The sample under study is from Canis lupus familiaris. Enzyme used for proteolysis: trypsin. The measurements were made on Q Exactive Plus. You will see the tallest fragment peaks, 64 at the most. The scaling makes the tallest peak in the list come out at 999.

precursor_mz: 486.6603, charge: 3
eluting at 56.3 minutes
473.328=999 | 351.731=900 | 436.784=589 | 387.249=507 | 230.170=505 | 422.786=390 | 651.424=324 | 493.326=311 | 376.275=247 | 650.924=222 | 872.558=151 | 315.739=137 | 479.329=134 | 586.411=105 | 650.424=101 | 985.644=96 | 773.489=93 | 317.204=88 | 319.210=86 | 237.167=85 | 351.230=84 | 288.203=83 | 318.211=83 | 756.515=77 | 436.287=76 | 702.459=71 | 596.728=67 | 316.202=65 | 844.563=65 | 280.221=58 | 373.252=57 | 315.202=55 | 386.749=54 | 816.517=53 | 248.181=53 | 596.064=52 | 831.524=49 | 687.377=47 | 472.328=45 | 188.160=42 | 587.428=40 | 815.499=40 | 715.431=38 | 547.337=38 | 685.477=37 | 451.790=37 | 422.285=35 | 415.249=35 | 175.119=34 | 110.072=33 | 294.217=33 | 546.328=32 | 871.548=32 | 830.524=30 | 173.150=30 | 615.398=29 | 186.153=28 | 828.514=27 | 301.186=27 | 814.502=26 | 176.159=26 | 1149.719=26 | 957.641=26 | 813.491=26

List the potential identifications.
{"[TMT6plex]-K[TMT6plex]DAVIPK[TMT6plex]": "99%"}

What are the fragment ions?
ion	m/z
y1	376.275
y2	473.328
y2^2	237.167
y3	586.411
y4	685.477
y5	756.515
y6	871.548
b1	587.428
b1^2	294.217
b2	702.459
b2^2	351.731
b3	773.489
b3^2	387.249
b4	872.558
b4^2	436.784
b5	985.644
b5^2	493.326
a4	844.563
intact tag	230.170